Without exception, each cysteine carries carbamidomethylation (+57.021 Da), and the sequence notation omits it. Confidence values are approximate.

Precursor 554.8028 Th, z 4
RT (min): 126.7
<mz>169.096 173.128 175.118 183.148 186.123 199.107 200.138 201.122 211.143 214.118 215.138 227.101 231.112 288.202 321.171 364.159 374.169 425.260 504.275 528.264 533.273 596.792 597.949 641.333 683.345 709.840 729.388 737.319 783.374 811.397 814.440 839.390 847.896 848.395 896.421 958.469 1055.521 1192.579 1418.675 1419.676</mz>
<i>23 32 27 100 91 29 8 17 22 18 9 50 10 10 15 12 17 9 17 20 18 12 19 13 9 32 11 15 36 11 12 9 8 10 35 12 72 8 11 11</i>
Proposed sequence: LREQSLSHNILNGLHEISR, 90%
Mass error: -0.0 ppm | Bonds covered: 5 of 18 | Species: Sparus aurata | Observed mass: 2215.182 Da | Order not fixed by the main ion series: L1-S7, H8-N9, I10-L14, E16-S18
Ion assignments: y1 175.118 | y5++ 321.171 | y4 504.275 | b9++ 533.273 | y5 641.333 | b7 814.440
Likely also present: NVPIPEFPEHPFQEEHLR, 4+, precursor 554.53. Ions: b2 214.118 | y2 288.202 | y3 425.260 | y5 683.345 | y6 811.397 | y7 958.469 | y8 1055.521 | y9 1192.579 | y11 1418.675

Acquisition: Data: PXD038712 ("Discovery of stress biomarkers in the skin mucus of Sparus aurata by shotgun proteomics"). In terms of species, the sample is from Sparus aurata. Recorded for this sample: material: skin mucus; treatment: hypoxia. Proteolytic enzyme: trypsin. The experiment used Q Exactive as its mass spectrometer.